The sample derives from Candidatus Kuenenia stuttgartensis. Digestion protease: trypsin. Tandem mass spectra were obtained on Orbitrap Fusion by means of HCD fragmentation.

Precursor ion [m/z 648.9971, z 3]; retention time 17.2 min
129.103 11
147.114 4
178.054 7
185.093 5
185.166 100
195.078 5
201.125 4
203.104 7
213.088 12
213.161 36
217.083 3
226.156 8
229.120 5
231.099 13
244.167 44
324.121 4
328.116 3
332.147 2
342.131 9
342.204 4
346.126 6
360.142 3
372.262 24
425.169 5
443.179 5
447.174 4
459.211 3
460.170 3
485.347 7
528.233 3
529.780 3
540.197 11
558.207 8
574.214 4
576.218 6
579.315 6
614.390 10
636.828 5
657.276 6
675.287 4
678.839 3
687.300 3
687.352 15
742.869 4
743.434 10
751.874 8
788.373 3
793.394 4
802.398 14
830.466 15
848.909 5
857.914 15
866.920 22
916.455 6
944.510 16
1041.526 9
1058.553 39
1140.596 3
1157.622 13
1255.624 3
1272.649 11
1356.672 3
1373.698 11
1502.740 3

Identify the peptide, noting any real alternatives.
LVETETDVNNSEEIKPK 99%

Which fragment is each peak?
129.103	y1-H2O
147.114	y1
185.166	a2
201.125	int(VE-CO)
203.104	int(ET-CO)
213.088	int(ET-H2O)
213.161	b2
217.083	int(TD)
226.156	y2-H2O
229.120	int(VE)
231.099	int(ET)
244.167	y2
328.116	int(ETD-H2O)
332.147	int(TET)
342.131	int(ETE-H2O)
342.204	b3
346.126	int(ETD)
360.142	int(ETE)
372.262	y3
447.174	int(TETD)
459.211	int(VETE)
460.170	int(NSEE)
485.347	y4
529.780	y9++
579.315	y10++
614.390	y5
636.828	y11++
678.839	y12-NH3++
687.352	y12++
742.869	y13-H2O++
743.434	y6
751.874	y13++
788.373	b7
793.394	y14-H2O++
802.398	y14++
830.466	y7
857.914	y15-H2O++
866.920	y15++
916.455	y16++
944.510	y8
1041.526	y9-NH3
1058.553	y9
1140.596	y10-NH3
1157.622	y10
1255.624	y11-NH3
1272.649	y11
1356.672	y12-NH3
1373.698	y12
1502.740	y13

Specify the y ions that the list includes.
y1, y2, y3, y4, y5, y6, y7, y8, y9, y10, y11, y12, y13, y14, y15 and y16.